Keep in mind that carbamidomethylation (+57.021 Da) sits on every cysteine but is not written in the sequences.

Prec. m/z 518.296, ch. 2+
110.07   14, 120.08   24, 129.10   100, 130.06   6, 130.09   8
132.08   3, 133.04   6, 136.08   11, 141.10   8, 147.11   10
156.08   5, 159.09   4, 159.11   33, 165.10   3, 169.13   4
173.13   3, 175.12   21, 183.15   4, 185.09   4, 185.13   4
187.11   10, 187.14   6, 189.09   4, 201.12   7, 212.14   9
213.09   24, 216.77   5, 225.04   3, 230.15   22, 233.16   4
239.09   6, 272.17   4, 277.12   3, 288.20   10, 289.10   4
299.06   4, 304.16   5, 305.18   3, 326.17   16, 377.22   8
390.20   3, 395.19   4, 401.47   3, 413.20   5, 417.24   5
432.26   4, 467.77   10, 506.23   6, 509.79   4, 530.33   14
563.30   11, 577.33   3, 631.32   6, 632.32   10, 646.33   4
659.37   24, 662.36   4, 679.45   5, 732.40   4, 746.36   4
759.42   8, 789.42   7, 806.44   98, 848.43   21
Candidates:
#1 TKFELLER	confident
PTMs: none; Molecular formula: C47H78N12O14; Intensity explained: 35%; Bond coverage: 7 of 7; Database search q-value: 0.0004; Source protein: Uncharacterized conserved protein (A0A0F7SGG3); Position in protein: 57-64; Protein's organism: Phaffia rhodozyma; Residues whose order the peaks leave open: none
Matched peaks:
* 120.08 = F immonium
* 175.12 = y1
* 212.14 = b2-H2O
* 230.15 = b2
* 304.16 = y2
* 377.22 = b3
* 390.20 = int. FEL
* 417.24 = y3
* 467.77 = y7++
* 530.33 = y4
* 659.37 = y5
* 806.44 = y6
Probably mixed in: SVGEVMSIGR, 2+, precursor 517.77. Ions: b2 187.11, y4 432.26, y5 563.30, y6 662.36, y8 848.43

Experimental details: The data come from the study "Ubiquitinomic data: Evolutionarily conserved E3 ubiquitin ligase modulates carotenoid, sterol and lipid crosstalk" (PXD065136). The sample derives from Phaffia rhodozyma. Sample details: strain: CBS 6938; genotype: wild type; material: cells; time: 12 h culture; extract: K-ε-GG ubiquitin remnant peptide enrichment. The protease used was trypsin. Measured on Q Exactive HF-X (HCD).